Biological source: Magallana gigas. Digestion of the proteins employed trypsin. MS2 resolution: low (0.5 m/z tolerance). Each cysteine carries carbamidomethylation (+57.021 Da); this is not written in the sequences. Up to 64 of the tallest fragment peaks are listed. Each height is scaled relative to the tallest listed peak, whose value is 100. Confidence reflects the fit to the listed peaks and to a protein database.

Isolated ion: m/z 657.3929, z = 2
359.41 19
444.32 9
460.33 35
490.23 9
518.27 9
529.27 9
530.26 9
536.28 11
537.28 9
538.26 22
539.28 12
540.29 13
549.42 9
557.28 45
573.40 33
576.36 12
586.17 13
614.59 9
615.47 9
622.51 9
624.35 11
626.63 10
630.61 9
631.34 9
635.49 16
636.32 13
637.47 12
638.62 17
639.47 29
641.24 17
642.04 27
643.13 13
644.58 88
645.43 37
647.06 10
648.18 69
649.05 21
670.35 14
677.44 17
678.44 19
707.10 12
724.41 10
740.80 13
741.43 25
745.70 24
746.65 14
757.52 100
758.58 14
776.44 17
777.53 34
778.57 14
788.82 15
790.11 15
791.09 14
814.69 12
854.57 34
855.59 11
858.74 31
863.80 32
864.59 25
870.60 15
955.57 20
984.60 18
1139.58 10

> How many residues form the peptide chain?
12 amino acid residues.

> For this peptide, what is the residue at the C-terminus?
The residue is arginine (R).

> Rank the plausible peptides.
{"TDINILALTALR": "99%"}

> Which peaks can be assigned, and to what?
y7 at 757.52 | y6 at 644.58 | precursor-H2O^2 at 648.18 | b5 at 557.28 | y6+i at 645.43 | y4 at 460.33 | b8 at 854.57 | y5 at 573.40 | b7 at 741.43 | b9 at 955.57 | y3 at 359.41 | y9 at 984.60 | y8 at 870.60 | y7+i at 758.58 | b6 at 670.35 | b5-NH3 at 540.29 | b8+i at 855.59 | b7-NH3 at 724.41 | b4 at 444.32 | a5 at 529.27 | y10^2 at 549.42

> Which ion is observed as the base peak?
The identity of the m/z 757.52 peak is y7: the last 7 residues (LALTALR), charge 1+.

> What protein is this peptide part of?
Interferon-induced protein 44-like protein (CGI_10004160, K1Q6I4), residues 437 to 448; the same sequence is also encoded elsewhere (other genes: 6).

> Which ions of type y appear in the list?
y3, y4, y5, y6, y7, y8, y9 and y10.

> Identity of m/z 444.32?
m/z 444.32 corresponds to b4, i.e. the first 4 residues (TDIN), charge 1+.